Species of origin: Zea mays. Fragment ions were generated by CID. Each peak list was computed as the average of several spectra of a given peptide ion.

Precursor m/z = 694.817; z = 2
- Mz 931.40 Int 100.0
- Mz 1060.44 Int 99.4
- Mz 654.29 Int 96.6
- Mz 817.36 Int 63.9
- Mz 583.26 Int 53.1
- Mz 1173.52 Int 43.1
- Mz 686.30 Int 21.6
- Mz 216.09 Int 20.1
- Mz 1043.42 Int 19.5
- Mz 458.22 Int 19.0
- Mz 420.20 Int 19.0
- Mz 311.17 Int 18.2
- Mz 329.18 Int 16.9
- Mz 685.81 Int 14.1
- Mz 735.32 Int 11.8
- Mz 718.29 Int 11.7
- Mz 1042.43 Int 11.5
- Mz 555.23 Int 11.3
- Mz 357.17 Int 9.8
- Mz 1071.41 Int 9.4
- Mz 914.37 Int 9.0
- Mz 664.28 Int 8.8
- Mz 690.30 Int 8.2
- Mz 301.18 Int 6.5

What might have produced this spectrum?
NTLENYAYNMR
Chance of being right: 0.99

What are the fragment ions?
216.09,b2
301.18,a3
311.17,b3-H2O
329.18,b3
357.17,internal LEN
420.20,y3
458.22,b4
555.23,b5-NH3
583.26,y4
654.29,y5
718.29,b6-NH3
735.32,b6
817.36,y6
914.37,y7-NH3
931.40,y7
1042.43,y8-H2O
1043.42,y8-NH3
1060.44,y8
1173.52,y9

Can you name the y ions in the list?
y3, y4, y5, y6, y7, y8 and y9.

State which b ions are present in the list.
b2, b3, b4 and b6.

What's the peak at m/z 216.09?
m/z 216.09 = b2; the first 2 residues (NT), charge 1+.

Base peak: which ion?
m/z 931.40 is due to y7, that is, the last 7 residues (NYAYNMR), charge 1+.